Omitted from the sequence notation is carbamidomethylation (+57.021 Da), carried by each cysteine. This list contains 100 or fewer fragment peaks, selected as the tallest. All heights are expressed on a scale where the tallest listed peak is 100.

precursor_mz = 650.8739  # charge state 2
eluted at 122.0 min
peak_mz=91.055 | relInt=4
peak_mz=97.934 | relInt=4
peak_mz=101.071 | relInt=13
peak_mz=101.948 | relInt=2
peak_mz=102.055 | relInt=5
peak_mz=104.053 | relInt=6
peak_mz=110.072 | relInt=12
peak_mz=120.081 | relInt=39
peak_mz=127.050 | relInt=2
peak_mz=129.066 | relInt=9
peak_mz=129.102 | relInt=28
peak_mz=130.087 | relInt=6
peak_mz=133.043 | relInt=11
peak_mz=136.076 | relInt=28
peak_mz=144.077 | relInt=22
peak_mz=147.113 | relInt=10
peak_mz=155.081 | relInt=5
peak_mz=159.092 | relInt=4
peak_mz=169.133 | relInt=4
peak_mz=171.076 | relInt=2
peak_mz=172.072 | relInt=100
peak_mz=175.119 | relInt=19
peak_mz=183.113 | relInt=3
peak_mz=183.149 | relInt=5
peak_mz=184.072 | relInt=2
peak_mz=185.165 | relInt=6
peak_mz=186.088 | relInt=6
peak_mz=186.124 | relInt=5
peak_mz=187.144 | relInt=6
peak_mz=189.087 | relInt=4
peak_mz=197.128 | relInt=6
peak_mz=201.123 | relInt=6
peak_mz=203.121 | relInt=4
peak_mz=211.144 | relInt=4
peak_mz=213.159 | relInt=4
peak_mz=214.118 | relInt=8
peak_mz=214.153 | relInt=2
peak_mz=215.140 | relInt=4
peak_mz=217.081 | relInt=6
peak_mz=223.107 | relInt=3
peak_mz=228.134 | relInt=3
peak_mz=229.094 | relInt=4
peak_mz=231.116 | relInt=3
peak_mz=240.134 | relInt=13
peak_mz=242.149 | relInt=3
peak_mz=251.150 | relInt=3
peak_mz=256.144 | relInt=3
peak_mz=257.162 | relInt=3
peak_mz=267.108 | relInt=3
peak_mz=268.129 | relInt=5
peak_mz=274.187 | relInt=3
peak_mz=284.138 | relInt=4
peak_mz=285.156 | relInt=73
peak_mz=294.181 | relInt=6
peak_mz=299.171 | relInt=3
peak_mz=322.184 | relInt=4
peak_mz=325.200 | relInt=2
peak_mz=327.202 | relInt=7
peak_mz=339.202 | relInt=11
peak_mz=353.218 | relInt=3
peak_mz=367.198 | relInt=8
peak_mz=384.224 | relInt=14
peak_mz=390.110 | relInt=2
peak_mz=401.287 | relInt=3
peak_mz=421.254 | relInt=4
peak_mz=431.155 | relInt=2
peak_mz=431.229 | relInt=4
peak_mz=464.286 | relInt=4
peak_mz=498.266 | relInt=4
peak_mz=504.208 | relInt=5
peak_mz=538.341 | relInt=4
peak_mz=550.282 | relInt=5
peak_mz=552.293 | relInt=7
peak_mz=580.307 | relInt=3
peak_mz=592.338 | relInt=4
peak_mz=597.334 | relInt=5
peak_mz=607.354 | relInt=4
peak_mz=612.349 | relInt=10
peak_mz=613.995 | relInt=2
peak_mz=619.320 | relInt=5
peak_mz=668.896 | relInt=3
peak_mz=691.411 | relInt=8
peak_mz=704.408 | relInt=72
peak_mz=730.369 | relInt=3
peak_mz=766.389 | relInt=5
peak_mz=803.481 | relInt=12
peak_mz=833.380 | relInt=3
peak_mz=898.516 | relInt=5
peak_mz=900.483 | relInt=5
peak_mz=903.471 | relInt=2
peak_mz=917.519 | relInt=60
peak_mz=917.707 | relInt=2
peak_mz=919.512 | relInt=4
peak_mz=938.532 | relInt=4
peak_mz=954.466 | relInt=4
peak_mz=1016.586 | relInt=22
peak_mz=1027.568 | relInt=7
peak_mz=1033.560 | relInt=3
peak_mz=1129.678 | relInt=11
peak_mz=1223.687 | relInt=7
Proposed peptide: (+43.01)-QLVNVPSFVVR, fairly confident
Modified residues: carbamylation on the N-terminus
Monoisotopic mass: 1299.7299 Da
Precursor mass error: +2.6 ppm
Share of listed intensity explained: 59%
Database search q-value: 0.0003
What each peak is: y1 at 175.119; y2 at 274.187; y5 at 607.354; y6 at 704.408; y7 at 803.481; y8 at 917.519; y9 at 1016.586; y10 at 1129.678; b1 at 172.072; b2 at 285.156; b3 at 384.224; b4 at 498.266; b5 at 597.334; y8-17 at 900.483; b2-17 at 268.129; b3-17 at 367.198; b5-17 at 580.307; a1 at 144.077; a2 at 257.162; internal VP-28 at 169.133; internal LV-28 at 185.165; internal VN-28 at 186.124; internal VP at 197.128; internal LV at 213.159; internal VN at 214.118; internal LVN at 327.202; internal VPSF at 431.229; imm(Q) at 101.071; imm(F) at 120.081

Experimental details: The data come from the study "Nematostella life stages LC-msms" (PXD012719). The sample was taken from Nematostella vectensis. Proteolytic enzyme: trypsin. Setup: Q Exactive, HCD.